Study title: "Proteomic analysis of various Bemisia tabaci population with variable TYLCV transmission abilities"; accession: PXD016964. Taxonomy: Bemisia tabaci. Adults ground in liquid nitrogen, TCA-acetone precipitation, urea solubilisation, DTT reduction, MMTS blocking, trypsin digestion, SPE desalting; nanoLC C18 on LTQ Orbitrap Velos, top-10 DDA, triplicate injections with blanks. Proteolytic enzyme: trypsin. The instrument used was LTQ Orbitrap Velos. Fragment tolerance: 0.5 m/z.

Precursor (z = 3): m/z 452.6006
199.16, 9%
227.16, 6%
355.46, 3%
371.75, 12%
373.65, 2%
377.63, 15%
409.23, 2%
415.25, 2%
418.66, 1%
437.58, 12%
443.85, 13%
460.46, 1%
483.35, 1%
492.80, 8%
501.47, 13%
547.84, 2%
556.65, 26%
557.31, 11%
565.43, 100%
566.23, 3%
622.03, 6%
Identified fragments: 199.16 a2, 227.16 b2, 355.46 b3, 373.65 y7 2+, 377.63 y11 3+, 437.58 y9 2+, 483.35 b4, 501.47 y10 2+, 556.65 y11-H2O 2+ or y11-NH3 2+, 565.43 y11 2+, 622.03 y12 2+
Best candidate: LIQQGAGASNLKR (strong, 90%)
PTMs: none
Chemical formula: C57H102N20O18
Error: +8.7 ppm
Matched intensity: 78%
Cleavages seen: 5 of 12
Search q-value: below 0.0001
Protein: Aldehyde dehydrogenase domain-containing protein (BEMITA_LOCUS7729, A0A9P0ACI8)
Location: 267-279
Taxon: Bemisia tabaci
Measured neutral mass: 1354.780 Da
Order not shown by the fragments: G5-A6, G7-R13